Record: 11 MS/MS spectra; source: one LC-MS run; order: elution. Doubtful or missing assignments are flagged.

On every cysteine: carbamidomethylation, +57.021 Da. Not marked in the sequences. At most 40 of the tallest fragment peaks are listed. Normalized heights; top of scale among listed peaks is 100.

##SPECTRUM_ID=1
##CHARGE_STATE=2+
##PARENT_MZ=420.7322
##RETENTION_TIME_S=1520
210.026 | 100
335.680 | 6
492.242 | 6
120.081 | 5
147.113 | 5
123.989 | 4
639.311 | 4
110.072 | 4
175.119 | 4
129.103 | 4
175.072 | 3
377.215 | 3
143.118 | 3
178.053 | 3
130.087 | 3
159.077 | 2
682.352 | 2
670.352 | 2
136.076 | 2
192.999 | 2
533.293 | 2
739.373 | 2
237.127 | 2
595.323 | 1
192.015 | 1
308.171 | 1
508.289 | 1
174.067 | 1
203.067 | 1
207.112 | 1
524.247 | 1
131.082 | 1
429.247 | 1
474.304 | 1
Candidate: AVHASLDK, about even
Precursor neutral mass: 839.450 Da
Fragment matches: y1 = 147.113 | y5 = 533.293 | y6 = 670.352 | y6²⁺ = 335.680 | b3 = 308.171 | y1-H2O = 129.103 | y1-NH3 = 130.087 | a2 = 143.118 | imm H = 110.072

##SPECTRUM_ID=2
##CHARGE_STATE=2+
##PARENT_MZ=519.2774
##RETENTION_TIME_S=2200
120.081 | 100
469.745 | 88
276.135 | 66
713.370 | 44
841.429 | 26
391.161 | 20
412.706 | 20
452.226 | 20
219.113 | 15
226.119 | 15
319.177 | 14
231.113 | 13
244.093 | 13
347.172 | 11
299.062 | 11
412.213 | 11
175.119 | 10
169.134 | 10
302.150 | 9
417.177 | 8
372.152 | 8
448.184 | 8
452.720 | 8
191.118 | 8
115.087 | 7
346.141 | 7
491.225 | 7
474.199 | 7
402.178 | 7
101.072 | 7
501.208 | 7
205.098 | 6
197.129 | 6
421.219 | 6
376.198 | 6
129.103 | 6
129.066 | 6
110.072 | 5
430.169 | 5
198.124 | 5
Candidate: VPQGGSHSLR, more likely than not
Precursor neutral mass: 1036.540 Da
Fragment matches: y1 = 175.119 | y7 = 713.370 | y8 = 841.429 | y8²⁺ = 421.219 | y9²⁺ = 469.745 | b2 = 197.129 | y8-H2O²⁺ = 412.213 | y8-NH3²⁺ = 412.706 | a2 = 169.134 | imm Q = 101.072 | imm H = 110.072

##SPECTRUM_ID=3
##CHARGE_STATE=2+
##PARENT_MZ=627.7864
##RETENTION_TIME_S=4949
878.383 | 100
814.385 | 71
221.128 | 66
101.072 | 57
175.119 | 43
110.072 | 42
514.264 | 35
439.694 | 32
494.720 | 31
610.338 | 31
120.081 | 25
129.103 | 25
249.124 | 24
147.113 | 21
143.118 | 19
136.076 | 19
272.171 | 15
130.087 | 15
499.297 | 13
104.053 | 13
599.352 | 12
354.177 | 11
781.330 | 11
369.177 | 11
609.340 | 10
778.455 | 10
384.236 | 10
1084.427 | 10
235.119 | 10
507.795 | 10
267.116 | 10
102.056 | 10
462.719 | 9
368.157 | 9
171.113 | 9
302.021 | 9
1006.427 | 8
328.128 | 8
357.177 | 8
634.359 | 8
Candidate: TFQPGSW(diox)M(ox)PR, more likely than not; or TFQP(ox)GSW(diox)MPR, less likely
From protein: NADH dehydrogenase [ubiquinone] 1 alpha subcomplex assembly factor 2 (NDUFAF2, Q8N183); Precursor neutral mass: 1253.558 Da
Fragment matches for the leading candidate: y1 = 175.119 | y2 = 272.171 | y6 = 781.330 | y7 = 878.383 | y7²⁺ = 439.694 | b2 = 249.124 | y7-CH4SO = 814.385 | y8-H2O²⁺ = 494.720 | a2 = 221.128 | imm Q = 101.072 | imm M = 104.053 | imm F = 120.081

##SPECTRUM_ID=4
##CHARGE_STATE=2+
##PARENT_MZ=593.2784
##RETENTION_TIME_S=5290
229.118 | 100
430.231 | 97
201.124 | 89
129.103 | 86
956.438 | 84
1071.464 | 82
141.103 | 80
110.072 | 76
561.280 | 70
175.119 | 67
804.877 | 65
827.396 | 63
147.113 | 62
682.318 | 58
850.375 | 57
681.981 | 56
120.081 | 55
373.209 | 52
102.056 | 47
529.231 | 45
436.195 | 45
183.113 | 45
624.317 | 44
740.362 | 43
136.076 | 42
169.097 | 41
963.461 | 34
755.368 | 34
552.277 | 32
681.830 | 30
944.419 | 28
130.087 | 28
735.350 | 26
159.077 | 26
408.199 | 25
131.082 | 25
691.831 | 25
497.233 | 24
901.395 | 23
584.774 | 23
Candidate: LDESFYGPEK as its M+1 isotope, almost certain
Explained intensity: 46%; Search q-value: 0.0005; From protein: Cardiomyopathy-associated protein 5 (CMYA5, Q8N3K9); Precursor neutral mass: 1184.542 Da (M+1 peak)
Fragment matches: y1 = 147.113 | y3 = 373.209 | y4 = 430.231 | y6 = 740.362 | y7 = 827.396 | y8 = 956.438 | y9 = 1071.464 | b2 = 229.118 | y1-H2O = 129.103 | y1-NH3 = 130.087 | a2 = 201.124 | imm E = 102.056 | imm F = 120.081 | imm Y = 136.076

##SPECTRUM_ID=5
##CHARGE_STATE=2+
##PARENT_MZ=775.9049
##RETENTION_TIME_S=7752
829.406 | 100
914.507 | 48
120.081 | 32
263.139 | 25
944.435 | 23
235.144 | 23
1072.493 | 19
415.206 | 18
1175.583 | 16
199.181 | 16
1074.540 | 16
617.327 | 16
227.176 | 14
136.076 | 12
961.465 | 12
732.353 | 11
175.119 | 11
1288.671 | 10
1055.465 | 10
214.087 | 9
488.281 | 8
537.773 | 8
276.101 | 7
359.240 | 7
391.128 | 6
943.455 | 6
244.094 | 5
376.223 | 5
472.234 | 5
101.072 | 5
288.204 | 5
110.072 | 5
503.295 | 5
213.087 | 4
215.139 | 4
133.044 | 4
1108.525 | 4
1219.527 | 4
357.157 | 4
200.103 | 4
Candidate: YVLTCPSNLGTGLR, almost certain
Explained intensity: 34%; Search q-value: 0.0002; From protein: Creatine kinase M-type (CKM, P06732); Precursor neutral mass: 1549.795 Da; Termini: one end was not made by the enzyme
Fragment matches: y1 = 175.119 | y2 = 288.204 | y5 = 503.295 | y9 = 914.507 | y10 = 1074.540 | y10²⁺ = 537.773 | y11 = 1175.583 | y12 = 1288.671 | b2 = 263.139 | b3 = 376.223 | a2 = 235.144 | imm C(cam) = 133.044 | imm Y = 136.076

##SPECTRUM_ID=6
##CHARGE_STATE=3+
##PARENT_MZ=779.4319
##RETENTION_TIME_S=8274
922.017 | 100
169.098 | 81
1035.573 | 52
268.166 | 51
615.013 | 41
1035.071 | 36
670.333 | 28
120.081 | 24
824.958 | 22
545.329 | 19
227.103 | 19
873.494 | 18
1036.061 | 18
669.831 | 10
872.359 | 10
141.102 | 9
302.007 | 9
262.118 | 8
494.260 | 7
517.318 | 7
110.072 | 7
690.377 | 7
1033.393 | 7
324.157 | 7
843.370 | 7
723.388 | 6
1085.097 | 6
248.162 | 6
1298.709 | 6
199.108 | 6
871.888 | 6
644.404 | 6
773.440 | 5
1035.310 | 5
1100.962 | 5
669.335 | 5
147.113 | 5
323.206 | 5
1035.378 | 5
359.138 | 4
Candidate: PAVPEPPPPKPVEEVEVPTVTK, highly likely
Explained intensity: 71%; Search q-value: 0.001; From protein: Titin (TTN, Q8WZ42); Precursor neutral mass: 2335.274 Da
Fragment matches: y1 = 147.113 | y2 = 248.162 | y5 = 545.329 | y6 = 644.404 | y7 = 773.440 | y15²⁺ = 824.958 | y16²⁺ = 873.494 | y17²⁺ = 922.017 | y19²⁺ = 1035.071 | y19³⁺ = 690.377 | b2 = 169.098 | b3 = 268.166 | b5 = 494.260 | b20-H2O²⁺ = 1036.061 | a2 = 141.102 | int(PT) = 199.108 | int(PE) = 227.103 | int(PPK) = 323.206 | int(PEP) = 324.157 | int(PPPPK) = 517.318 | y19²⁺ iso1 = 1035.573

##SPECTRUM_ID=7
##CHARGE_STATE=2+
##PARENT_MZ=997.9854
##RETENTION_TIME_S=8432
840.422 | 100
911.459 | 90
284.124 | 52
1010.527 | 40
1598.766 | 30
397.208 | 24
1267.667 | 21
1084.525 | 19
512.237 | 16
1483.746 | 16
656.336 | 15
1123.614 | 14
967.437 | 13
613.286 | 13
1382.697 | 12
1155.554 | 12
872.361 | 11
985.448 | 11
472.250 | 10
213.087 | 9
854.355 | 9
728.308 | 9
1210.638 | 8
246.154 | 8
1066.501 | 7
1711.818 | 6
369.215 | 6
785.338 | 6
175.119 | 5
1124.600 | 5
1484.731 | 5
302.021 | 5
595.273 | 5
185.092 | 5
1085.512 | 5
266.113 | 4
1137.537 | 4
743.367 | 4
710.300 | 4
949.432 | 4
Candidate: DPALDTN(deam)GSLVAPSPSPEAR, almost certain
Explained intensity: 95%; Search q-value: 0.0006; From protein: LIM domain-binding protein 3 (LDB3, O75112); Precursor neutral mass: 1993.956 Da
Fragment matches: y1 = 175.119 | y2 = 246.154 | y4 = 472.250 | y6 = 656.336 | y7 = 743.367 | y8 = 840.422 | y9 = 911.459 | y10 = 1010.527 | y11 = 1123.614 | y12 = 1210.638 | y13 = 1267.667 | y14 = 1382.697 | y15 = 1483.746 | y16 = 1598.766 | b2 = 213.087 | b3 = 284.124 | b4 = 397.208 | b5 = 512.237 | b6 = 613.286 | b7 = 728.308 | b8 = 785.338 | b9 = 872.361 | b10 = 985.448 | b11 = 1084.525 | b12 = 1155.554 | b3-H2O = 266.113 | b6-H2O = 595.273 | b7-H2O = 710.300 | b9-H2O = 854.355 | b10-H2O = 967.437 | b11-H2O = 1066.501 | b12-H2O = 1137.537 | a2 = 185.092 | a4 = 369.215

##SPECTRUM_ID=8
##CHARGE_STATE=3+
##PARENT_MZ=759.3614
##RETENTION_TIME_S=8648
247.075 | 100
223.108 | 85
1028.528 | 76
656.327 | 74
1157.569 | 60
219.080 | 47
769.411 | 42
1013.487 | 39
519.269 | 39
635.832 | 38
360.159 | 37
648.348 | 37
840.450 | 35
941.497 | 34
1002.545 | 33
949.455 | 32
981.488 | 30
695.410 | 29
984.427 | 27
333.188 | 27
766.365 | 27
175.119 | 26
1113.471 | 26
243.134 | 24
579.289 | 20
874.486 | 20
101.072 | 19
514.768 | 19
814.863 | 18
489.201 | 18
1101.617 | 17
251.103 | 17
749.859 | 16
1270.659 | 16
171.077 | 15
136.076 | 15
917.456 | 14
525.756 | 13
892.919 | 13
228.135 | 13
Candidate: SYQLRPGTM(ox)IEW(diox)GNYWAR, about even; or SYQLRP(ox)GTMIEW(diox)GNYWAR, about even
From protein: Protein NipSnap homolog 2 (NIPSNAP2, O75323); Precursor neutral mass: 2275.062 Da
Fragment matches for the leading candidate: y1 = 175.119 | y6 = 766.365 | y7 = 984.427 | y8 = 1113.471 | y13²⁺ = 814.863 | y14²⁺ = 892.919 | y15²⁺ = 949.455 | y16²⁺ = 1013.487 | b2 = 251.103 | b5 = 648.348 | b9²⁺ = 525.756 | y15-CH4SO²⁺ = 917.456 | y16-CH4SO²⁺ = 981.488 | a2 = 223.108 | imm Q = 101.072 | imm Y = 136.076

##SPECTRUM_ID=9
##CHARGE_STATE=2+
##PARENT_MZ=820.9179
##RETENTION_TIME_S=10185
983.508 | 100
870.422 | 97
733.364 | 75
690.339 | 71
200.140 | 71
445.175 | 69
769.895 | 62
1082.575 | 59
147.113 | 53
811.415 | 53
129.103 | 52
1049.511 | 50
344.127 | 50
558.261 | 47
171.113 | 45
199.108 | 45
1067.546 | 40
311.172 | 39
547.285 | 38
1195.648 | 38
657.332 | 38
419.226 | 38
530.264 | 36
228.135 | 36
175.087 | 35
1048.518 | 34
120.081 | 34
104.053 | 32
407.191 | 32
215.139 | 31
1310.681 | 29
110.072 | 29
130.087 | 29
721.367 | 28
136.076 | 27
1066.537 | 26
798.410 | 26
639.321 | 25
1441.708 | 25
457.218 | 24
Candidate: TPMDLVLHWQNGTK as its M+1 isotope, almost certain
Explained intensity: 64%; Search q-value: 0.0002; From protein: Ankyrin repeat domain-containing protein 1 (ANKRD1, Q15327); Precursor neutral mass: 1639.821 Da (M+1 peak)
Fragment matches: y1 = 147.113 | y4 = 419.226 | y5 = 547.285 | y6 = 733.364 | y7 = 870.422 | y8 = 983.508 | y9 = 1082.575 | y11 = 1310.681 | y12²⁺ = 721.367 | y13²⁺ = 769.895 | b2 = 199.108 | b4 = 445.175 | b5 = 558.261 | b6 = 657.332 | y1-H2O = 129.103 | y1-NH3 = 130.087 | b6-H2O = 639.321 | a2 = 171.113 | a5 = 530.264 | precursor-H2O²⁺ = 811.415 | int(PMD) = 344.127 | imm M = 104.053 | imm H = 110.072

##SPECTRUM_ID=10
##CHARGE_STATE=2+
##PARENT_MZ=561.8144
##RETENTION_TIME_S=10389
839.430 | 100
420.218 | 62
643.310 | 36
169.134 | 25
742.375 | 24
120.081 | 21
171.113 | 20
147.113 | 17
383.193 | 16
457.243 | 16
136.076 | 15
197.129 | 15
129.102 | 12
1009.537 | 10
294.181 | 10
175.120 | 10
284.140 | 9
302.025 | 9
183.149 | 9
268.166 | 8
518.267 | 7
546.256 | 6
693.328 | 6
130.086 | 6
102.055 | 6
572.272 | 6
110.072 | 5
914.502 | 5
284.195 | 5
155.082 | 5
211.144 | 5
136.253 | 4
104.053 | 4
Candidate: LGLPVADYFK, almost certain
Explained intensity: 88%; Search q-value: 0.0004; From protein: ERI1 exoribonuclease 3 (ERI3, O43414); Precursor neutral mass: 1121.614 Da; Termini: one end was not made by the enzyme
Fragment matches: y1 = 147.113 | y2 = 294.181 | y3 = 457.243 | y4 = 572.272 | y5 = 643.310 | y6 = 742.375 | y7 = 839.430 | y7²⁺ = 420.218 | y9 = 1009.537 | b2 = 171.113 | b3 = 284.195 | y1-H2O = 129.102 | y1-NH3 = 130.086 | int(PV-CO) = 169.134 | int(LP-CO) = 183.149 | int(PV) = 197.129 | int(LP) = 211.144 | int(GLP) = 268.166 | int(PVAD) = 383.193 | int(PVADY) = 546.256 | int(PVADYF) = 693.328 | imm F = 120.081 | imm Y = 136.076

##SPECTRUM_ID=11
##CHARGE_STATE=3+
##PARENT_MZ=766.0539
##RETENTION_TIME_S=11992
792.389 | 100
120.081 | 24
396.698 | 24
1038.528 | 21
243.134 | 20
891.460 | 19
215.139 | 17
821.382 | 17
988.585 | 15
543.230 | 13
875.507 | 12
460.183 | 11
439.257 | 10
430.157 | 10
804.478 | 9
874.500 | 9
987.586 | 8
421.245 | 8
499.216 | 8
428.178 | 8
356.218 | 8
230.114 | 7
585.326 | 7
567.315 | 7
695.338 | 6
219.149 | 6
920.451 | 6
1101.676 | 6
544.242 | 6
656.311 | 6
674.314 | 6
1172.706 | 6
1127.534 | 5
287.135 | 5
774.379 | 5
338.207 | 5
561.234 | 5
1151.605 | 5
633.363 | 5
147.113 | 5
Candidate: ELLTQPGDW(kyn)TLFVPTNDAFK, highly likely
Explained intensity: 71%; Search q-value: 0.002; From protein: Periostin (POSTN, Q15063); Precursor neutral mass: 2295.140 Da
Fragment matches: y1 = 147.113 | y6 = 695.338 | y7 = 792.389 | y7²⁺ = 396.698 | y8 = 891.460 | y9 = 1038.528 | y10 = 1151.605 | y16²⁺ = 920.451 | b2 = 243.134 | b3 = 356.218 | b5 = 585.326 | y7-H2O = 774.379 | b3-H2O = 338.207 | b4-H2O = 439.257 | b5-H2O = 567.315 | b10-H2O = 1127.534 | a2 = 215.139 | int(TQ) = 230.114 | int(PTND) = 428.178 | int(PGDW(kyn)) = 460.183 | int(PTNDA) = 499.216 | int(PGDW(kyn)T) = 561.234 | int(PGDW(kyn)TL) = 674.314 | imm F = 120.081

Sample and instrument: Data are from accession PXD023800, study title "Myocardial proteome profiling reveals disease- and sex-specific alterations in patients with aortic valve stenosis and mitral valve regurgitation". Organism of origin: Homo sapiens. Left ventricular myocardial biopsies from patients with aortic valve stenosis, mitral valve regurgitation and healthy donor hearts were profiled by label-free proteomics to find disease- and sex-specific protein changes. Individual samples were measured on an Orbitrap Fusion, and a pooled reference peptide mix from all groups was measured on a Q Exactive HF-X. Recorded for this sample: run type: pooled QC; method: Q Exactive HF-X, label-free data-dependent acquisition, unfractionated. Protease: trypsin. Fragmentation technique: HCD.